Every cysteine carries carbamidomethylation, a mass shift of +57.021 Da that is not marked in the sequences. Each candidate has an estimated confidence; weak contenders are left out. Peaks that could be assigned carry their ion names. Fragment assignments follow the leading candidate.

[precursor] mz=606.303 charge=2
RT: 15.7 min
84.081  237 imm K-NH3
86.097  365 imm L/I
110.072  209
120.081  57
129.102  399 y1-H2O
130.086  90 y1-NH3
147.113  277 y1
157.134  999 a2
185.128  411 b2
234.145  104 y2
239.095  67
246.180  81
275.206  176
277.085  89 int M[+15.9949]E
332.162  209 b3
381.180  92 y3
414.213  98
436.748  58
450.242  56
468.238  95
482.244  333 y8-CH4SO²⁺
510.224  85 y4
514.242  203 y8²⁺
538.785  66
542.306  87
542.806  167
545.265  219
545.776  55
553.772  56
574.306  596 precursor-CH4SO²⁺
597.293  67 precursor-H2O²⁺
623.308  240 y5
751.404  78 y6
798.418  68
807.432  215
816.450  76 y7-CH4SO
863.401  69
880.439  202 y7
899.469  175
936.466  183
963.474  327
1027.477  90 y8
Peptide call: AIM[+15.9949]EKLEM[+15.9949]SK (prob. 0.99)
PTMs: oxidation on M3 and oxidation on M8
Elemental formula: C50H90N12O18S2
Theoretical neutral mass: 1210.5937 Da
Share of listed intensity explained: 67%
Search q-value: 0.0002
Taxon: Homo sapiens

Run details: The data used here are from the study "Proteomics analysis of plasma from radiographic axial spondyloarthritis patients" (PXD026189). Taxonomy: Homo sapiens. Experimental condition: material: depleted plasma; treatment: adalimumab; clinical group: axial spondyloarthritis, responder. Enzyme used for proteolysis: trypsin. Instrument used: Q Exactive HF.